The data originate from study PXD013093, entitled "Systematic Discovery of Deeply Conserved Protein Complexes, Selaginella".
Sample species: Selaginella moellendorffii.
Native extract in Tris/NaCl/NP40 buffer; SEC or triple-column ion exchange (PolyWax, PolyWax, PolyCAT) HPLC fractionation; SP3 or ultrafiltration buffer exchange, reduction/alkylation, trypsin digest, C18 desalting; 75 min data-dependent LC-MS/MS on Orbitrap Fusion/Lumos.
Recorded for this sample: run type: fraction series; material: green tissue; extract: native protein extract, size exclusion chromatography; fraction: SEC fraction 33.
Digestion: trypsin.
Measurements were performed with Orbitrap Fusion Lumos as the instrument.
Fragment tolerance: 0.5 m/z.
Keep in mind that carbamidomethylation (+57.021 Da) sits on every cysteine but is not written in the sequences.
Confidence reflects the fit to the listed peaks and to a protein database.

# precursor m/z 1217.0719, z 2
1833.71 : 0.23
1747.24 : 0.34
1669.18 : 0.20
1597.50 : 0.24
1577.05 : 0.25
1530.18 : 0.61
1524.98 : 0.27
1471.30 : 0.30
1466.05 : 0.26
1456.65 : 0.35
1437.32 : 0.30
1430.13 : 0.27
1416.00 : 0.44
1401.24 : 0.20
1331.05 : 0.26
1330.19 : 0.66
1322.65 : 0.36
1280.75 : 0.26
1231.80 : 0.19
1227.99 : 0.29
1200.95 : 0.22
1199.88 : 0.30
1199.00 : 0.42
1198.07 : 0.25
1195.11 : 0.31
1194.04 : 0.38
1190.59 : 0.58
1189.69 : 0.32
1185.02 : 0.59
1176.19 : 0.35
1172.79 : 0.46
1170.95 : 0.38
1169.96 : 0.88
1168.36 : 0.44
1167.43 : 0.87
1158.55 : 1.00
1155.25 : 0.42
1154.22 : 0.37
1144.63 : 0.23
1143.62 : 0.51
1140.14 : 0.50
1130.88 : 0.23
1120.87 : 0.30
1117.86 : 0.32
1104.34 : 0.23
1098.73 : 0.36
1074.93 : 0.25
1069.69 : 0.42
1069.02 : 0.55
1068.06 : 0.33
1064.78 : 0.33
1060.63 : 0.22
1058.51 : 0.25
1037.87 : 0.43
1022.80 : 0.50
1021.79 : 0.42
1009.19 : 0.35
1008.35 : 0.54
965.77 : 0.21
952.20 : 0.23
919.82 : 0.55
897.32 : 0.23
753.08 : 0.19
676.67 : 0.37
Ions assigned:
1530.18 y13
1185.02 y10
1021.79 y9
676.67 y6
1130.88 b11-H2O
1060.63 y19 2+
1231.80 b12-H2O
Best match: TLVSESASEDETYTEDGLALFR
Probability correct: 90%
Mods: none | Chemical formula: C104H161N25O42 | Precursor mass error: +2.5 ppm | Intensity explained: 11% | From protein: HP domain-containing protein (SELMODRAFT_235997, D8T3Y5) | Organism: Selaginella moellendorffii | Measured neutral mass: 2432.129 Da | Order taken from the database: T1-V3, S4-E9, D10-T12, T14-D16, G17-R22